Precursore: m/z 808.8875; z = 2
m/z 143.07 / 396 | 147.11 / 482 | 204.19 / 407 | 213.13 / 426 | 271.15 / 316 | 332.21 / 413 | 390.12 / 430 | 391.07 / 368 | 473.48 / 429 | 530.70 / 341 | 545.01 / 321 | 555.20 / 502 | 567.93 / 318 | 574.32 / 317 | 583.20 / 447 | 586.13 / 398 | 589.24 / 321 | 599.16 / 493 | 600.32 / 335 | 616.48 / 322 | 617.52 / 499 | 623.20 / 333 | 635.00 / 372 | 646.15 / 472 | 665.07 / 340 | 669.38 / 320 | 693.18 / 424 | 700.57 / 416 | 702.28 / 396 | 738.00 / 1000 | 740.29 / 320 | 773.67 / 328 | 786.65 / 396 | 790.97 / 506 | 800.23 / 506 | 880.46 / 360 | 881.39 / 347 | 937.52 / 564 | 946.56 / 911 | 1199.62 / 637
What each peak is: none made
Best match: unidentified

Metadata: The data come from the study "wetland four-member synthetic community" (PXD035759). Enzyme: trypsin. Acquisition: HCD on LTQ Orbitrap Elite. Fragments were measured at unit resolution, so match them within 0.5 m/z.